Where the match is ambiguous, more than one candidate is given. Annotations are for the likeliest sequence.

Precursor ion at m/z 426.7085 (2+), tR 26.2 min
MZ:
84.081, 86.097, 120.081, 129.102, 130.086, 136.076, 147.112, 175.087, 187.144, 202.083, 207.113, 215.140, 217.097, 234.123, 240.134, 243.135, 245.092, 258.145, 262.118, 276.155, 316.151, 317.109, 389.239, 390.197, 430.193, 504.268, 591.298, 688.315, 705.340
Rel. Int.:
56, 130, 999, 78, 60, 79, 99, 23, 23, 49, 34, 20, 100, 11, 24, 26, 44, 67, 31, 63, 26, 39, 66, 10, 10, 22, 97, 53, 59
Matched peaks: [(147.112, "y1"), (276.155, "y2"), (389.239, "y3"), (504.268, "y4"), (591.298, "y5"), (705.340, "y6"), (262.118, "b2"), (129.102, "y1-H2O"), (130.086, "y1-NH3"), (258.145, "y2-H2O"), (688.315, "y6-NH3"), (245.092, "b2-NH3"), (234.123, "a2"), (202.083, "int NS"), (215.140, "int LE-CO"), (243.135, "int LE"), (316.151, "int SDL"), (317.109, "int NSD"), (430.193, "int NSDL"), (84.081, "K-NH3 immonium"), (86.097, "L/I immonium"), (120.081, "F immonium")]
Likeliest peptide: FNSDLEK [50%]; or FNSDIEK [50%]
Mass alone cannot separate the I and L versions.
Observed mass: 851.402 Da

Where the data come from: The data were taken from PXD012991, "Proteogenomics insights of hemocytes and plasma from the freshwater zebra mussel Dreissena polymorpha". Organism: Dreissena polymorpha. Proteolysis was carried out with trypsin. These spectra were measured on Q Exactive.